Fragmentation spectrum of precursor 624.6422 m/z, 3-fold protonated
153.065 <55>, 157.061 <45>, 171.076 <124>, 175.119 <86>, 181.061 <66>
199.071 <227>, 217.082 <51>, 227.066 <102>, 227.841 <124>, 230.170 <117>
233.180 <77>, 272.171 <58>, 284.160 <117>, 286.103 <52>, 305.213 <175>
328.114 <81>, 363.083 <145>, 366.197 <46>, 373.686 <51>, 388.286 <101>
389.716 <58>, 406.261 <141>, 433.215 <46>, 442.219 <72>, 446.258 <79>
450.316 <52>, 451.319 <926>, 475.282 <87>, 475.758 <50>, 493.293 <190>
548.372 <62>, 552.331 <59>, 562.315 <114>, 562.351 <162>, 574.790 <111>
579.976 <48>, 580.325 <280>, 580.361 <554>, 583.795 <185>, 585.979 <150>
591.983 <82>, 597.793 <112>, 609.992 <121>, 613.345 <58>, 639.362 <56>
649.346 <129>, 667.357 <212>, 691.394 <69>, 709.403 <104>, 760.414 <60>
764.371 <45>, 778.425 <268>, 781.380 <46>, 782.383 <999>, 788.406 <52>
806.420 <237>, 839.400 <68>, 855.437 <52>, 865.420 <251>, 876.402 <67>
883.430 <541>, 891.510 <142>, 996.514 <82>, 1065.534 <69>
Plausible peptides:
1. [+304.2071]-TSSSDTLS[+79.9663]EEK[+304.2071] (0.99)
Modified residues: a TMTpro tag on the N-terminus, phosphorylation on S8 and a TMTpro tag on K11 | Formula: C62[13C]14H129N14[15N]4O33P | Calculated mass: 1870.9058 Da | Bond coverage: 10 of 10 | Protein match: Fanconi anemia group D2 protein (FANCD2, Q9BXW9) | Residues: 879-889 | Taxon: Homo sapiens | Order not shown by the fragments: none
Peak identities:
mz,ion
451.319,y1
580.361,y2
709.403,y3
876.402,y4
406.261,b1
493.293,b2
580.325,b3
667.357,b4
782.383,b5
883.430,b6
996.514,b7
562.351,y2-H2O
691.394,y3-H2O
778.425,y4-H3PO4
389.716,y4-H3PO4 2+
891.510,y5-H3PO4
446.258,y5-H3PO4 2+
475.282,b2-H2O
562.315,b3-H2O
649.346,b4-H2O
764.371,b5-H2O
865.420,b6-H2O
1065.534,b8-H3PO4
552.331,a3
639.362,a4
855.437,a6
591.983,prec-H3PO4 3+
199.071,internal DT-H2O
217.082,internal DT
305.213,tag ion

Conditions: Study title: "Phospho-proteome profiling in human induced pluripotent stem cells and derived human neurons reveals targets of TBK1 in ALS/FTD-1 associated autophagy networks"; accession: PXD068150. Species of origin: Homo sapiens. Sample details: method: TMTpro 18-plex, Orbitrap HCD MS2. The digestion used trypsin. Method used for fragmentation: HCD.